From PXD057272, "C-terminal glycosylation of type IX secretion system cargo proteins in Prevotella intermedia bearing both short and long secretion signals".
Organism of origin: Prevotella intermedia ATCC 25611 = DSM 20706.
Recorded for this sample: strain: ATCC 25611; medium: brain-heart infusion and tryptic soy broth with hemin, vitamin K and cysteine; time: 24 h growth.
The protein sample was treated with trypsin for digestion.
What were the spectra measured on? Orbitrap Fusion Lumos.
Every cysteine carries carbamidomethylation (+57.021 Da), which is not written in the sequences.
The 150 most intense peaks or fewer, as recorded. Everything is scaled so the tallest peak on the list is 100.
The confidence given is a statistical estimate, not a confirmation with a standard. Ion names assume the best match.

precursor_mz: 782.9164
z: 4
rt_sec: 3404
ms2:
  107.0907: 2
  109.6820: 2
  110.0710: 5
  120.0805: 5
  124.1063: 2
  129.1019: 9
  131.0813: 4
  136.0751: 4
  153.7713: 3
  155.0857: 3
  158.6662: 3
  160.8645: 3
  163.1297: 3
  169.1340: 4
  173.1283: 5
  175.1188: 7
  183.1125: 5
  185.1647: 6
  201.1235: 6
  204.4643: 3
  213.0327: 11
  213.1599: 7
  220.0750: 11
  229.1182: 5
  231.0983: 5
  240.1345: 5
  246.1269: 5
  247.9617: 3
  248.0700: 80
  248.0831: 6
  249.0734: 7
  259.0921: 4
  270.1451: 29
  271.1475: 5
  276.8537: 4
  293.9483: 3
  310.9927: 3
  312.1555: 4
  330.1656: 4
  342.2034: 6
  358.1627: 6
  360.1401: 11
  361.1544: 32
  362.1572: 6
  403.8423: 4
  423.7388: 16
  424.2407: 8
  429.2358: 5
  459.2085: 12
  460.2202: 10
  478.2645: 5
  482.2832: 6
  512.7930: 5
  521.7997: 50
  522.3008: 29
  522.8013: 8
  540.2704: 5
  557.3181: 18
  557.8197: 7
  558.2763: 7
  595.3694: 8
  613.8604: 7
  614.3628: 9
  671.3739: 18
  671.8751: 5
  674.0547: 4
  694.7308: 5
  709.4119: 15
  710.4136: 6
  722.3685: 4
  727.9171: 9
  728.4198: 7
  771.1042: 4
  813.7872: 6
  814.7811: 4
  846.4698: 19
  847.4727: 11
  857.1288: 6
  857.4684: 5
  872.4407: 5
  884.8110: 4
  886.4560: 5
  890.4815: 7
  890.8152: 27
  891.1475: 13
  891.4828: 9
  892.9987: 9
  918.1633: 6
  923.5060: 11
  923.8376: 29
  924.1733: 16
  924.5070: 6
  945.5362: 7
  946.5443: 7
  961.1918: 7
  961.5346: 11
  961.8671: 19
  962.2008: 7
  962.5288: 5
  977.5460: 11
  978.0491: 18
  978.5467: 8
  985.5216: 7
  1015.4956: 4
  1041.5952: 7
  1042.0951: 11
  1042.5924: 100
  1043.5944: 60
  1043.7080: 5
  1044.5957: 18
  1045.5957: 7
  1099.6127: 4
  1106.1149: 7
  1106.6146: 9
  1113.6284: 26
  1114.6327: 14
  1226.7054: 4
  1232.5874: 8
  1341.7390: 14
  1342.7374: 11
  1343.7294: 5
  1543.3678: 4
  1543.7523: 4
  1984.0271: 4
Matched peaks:
m/z 175.1188: y1
m/z 482.2832: y4
m/z 595.3694: y5
m/z 709.4119: y6
m/z 846.4698: y7
m/z 423.7388: y7(2+)
m/z 945.5362: y8
m/z 1042.5924: y9
m/z 521.7997: y9(2+)
m/z 1113.6284: y10
m/z 557.3181: y10(2+)
m/z 1226.7054: y11
m/z 613.8604: y11(2+)
m/z 1341.7390: y12
m/z 671.3739: y12(2+)
m/z 727.9171: y13(2+)
m/z 977.5460: y18(2+)
m/z 1041.5952: y19(2+)
m/z 694.7308: y19(3+)
m/z 1106.1149: y20(2+)
m/z 813.7872: y22(3+)
m/z 890.4815: y24(3+)
m/z 923.5060: y25(3+)
m/z 961.1918: y26(3+)
m/z 248.0700: b2
m/z 361.1544: b3
m/z 460.2202: b4
m/z 1232.5874: b11
m/z 985.5216: b27(3+)
m/z 220.0750: a2
m/z 173.1283: internal VT-CO
m/z 183.1125: internal VT-H2O
m/z 185.1647: internal IV-CO
m/z 201.1235: internal VT
m/z 213.1599: internal IV
m/z 229.1182: internal EV
m/z 231.0983: internal TE
m/z 259.0921: internal EE
m/z 312.1555: internal VTE-H2O
m/z 330.1656: internal VTE
m/z 342.2034: internal LID
m/z 358.1627: internal EEV
m/z 360.1401: internal TEE
m/z 429.2358: internal SLID
m/z 459.2085: internal VTEE
m/z 110.0710: imm(H)
m/z 249.0734: b2 iso1
m/z 362.1572: b3 iso1
m/z 424.2407: y7(2+) iso1
m/z 522.3008: y9(2+) iso1
m/z 522.8013: y9(2+) iso2
m/z 557.8197: y10(2+) iso1
m/z 614.3628: y11(2+) iso1
m/z 671.8751: y12(2+) iso1
m/z 710.4136: y6 iso1
m/z 728.4198: y13(2+) iso1
m/z 847.4727: y7 iso1
m/z 923.8376: y25(3+) iso1
m/z 924.1733: y25(3+) iso2
m/z 924.5070: y25(3+) iso3
m/z 946.5443: y8 iso1
m/z 961.5346: y26(3+) iso1
m/z 961.8671: y26(3+) iso2
m/z 962.2008: y26(3+) iso3
m/z 978.0491: y18(2+) iso1
m/z 978.5467: y18(2+) iso2
m/z 1042.0951: y19(2+) iso1
m/z 1043.5944: y9 iso1
m/z 1044.5957: y9 iso2
m/z 1045.5957: y9 iso3
m/z 1106.6146: y20(2+) iso1
m/z 1114.6327: y10 iso1
m/z 1342.7374: y12 iso1
m/z 1343.7294: y12 iso2
Putative peptide: SCIVTEEVEKGIESLIDLAPVHNLGHLR
Conf.: 99%
Lower-ranked matches: n/a
Molecular formula: C136H226N38O44S | Theoretical neutral mass: 3127.6336 Da | Source protein: Acetate kinase (ackA, A0A1P8JJ29) | Protein positions: 102-129 | Taxon: Prevotella intermedia | Measured neutral mass: 3127.636 Da | Order not shown by the fragments: S1-C2, T5-E6, E7-V8, I12-L15, G25-L27